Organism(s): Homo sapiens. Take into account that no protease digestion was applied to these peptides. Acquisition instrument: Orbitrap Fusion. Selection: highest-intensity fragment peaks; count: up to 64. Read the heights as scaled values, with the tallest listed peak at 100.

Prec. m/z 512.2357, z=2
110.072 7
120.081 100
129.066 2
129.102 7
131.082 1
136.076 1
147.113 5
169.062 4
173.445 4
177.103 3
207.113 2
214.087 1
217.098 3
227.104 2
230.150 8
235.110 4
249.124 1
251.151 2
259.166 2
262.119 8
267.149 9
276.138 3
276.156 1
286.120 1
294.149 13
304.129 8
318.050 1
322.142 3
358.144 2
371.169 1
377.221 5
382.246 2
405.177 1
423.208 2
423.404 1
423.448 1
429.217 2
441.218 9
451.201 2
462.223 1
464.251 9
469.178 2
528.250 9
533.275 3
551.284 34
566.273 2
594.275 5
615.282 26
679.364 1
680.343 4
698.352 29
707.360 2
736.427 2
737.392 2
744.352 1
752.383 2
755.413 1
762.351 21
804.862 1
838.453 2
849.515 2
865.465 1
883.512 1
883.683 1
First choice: GGFFSSFM[Oxidation]K
Certainty: near certain, 99%
Calculated mass: 1022.4532 Da
Precursor mass error: +3.6 ppm
Backbone bonds with an ion: 6 of 8
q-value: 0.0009
Species: Homo sapiens
Measured neutral mass: 1022.457 Da
What each peak is: 147.113 y1; 294.149 y2; 441.218 y3; 528.250 y4; 615.282 y5; 762.351 y6; 262.119 b3; 129.102 y1-H2O; 230.150 y2-CH4SO; 276.138 y2-H2O; 377.221 y3-CH4SO; 423.208 y3-H2O; 464.251 y4-CH4SO; 551.284 y5-CH4SO; 698.352 y6-CH4SO; 207.113 internal-FS-CO; 217.098 internal-FS-H2O; 235.110 internal-FS; 304.129 internal-FSS-H2O; 322.142 internal-FSS; 469.178 internal-SSFM[Oxidation]; 120.081 Imm-F